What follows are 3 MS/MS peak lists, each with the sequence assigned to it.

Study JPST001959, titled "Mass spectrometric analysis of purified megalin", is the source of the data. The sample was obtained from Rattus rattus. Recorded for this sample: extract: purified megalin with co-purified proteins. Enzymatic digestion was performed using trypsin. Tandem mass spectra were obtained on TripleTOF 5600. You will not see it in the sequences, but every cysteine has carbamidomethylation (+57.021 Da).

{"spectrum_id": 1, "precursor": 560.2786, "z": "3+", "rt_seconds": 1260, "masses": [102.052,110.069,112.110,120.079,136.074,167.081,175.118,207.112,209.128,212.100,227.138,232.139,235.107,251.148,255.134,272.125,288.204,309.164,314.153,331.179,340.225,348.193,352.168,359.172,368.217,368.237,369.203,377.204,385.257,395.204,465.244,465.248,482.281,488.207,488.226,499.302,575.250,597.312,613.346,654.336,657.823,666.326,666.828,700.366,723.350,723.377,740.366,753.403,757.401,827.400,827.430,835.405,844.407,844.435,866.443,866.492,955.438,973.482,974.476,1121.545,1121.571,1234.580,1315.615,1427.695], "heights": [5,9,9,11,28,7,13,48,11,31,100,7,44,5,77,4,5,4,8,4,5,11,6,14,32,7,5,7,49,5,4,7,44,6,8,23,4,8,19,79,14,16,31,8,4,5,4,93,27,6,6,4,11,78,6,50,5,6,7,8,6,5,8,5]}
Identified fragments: imm. F = 120.079; imm. Y = 136.074; y1+ = 175.118; a2+ = 207.112; b2+ = 235.107; y2+ = 288.204; b3+ = 348.193; PNF internal = 359.172; y3+ = 385.257; y4-NH3+ = 482.281; y4+ = 499.302; PNFES internal = 575.250; y5+ = 613.346; y12++ = 666.326; y6+ = 700.366; y7-NH3+ = 740.366; y7+ = 757.401; y8-NH3+ = 827.400; b7+ = 835.405; y8+ = 844.435; y9+ = 973.482; y11+ = 1234.580; y13-NH3+ = 1427.695
Match: AYIPNFESGSNNPIR [99%]
Formula: C74H111N21O24

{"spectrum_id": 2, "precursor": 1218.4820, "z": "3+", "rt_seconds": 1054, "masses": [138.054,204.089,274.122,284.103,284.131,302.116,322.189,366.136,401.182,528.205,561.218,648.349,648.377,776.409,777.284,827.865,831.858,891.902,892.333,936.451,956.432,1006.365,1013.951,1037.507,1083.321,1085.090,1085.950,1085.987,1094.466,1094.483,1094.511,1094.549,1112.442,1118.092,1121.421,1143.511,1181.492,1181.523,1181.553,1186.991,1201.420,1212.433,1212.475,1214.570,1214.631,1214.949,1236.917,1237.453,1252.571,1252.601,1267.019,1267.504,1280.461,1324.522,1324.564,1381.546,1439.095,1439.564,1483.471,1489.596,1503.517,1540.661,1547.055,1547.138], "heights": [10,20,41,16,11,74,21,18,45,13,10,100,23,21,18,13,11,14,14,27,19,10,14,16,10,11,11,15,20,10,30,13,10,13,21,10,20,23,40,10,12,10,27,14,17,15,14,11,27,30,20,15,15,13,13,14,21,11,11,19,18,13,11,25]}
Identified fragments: a2+ = 274.122; b2-H2O+ = 284.103; b2+ = 302.116; y2+ = 322.189; b3+ = 401.182; b4+ = 561.218; y5+ = 648.349; y6+ = 776.409; b6+ = 777.284; y14++ = 827.865; y15++ = 891.902; y7+ = 936.451; y16++ = 956.432; b8+ = 1006.365; y17++ = 1013.951; y19++ = 1085.950; y9+ = 1094.511; y10+ = 1181.523; y21++ = 1186.991; b20++ = 1201.420; prec-H2O+++ = 1212.475; b21++ = 1236.917; y11+ = 1252.571; y22++ = 1267.019; b22++ = 1280.461; y23++ = 1324.522; y24++ = 1381.546; b12+ = 1483.471; y26++ = 1489.596; b26++ = 1503.517; y13+ = 1540.661
Match: DWVCDTDNDCSDGSDEKNCQASGTCQPTQFR [99%]
Formula: C142H213N45O61S4

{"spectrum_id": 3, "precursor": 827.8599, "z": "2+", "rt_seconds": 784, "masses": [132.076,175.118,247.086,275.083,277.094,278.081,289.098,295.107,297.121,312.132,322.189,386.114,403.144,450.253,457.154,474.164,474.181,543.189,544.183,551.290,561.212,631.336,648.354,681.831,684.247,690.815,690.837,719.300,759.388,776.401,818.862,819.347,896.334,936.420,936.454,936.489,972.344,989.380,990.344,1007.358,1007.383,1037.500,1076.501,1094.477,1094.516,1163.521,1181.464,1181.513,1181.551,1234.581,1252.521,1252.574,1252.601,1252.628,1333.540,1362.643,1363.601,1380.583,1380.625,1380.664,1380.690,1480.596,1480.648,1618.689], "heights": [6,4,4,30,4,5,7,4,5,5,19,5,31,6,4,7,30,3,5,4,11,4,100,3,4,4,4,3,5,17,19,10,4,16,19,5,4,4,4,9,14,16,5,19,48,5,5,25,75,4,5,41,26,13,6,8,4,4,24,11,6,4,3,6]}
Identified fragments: y1+ = 175.118; a2+ = 247.086; b2+ = 275.083; CQ internal = 289.098; y2+ = 322.189; b3-NH3+ = 386.114; b3+ = 403.144; y3+ = 450.253; b4-NH3+ = 457.154; b4+ = 474.181; b5-H2O+ = 543.189; b5-NH3+ = 544.183; y4+ = 551.290; b5+ = 561.212; y5+ = 648.354; y12-H2O++ = 681.831; y12++ = 690.815; y6-NH3+ = 759.388; y6+ = 776.401; prec-H2O++ = 818.862; prec-NH3++ = 819.347; y7+ = 936.420; b9-H2O+ = 989.380; b9-NH3+ = 990.344; b9+ = 1007.358; y8+ = 1037.500; y9-H2O+ = 1076.501; y9+ = 1094.516; y10-H2O+ = 1163.521; y10+ = 1181.551; y11-H2O+ = 1234.581; y11+ = 1252.574; b12+ = 1333.540; y12-H2O+ = 1362.643; y12-NH3+ = 1363.601; y12+ = 1380.625; b13+ = 1480.596
Match: NCQASGTCQPTQFR [99%]
Formula: C65H103N23O24S2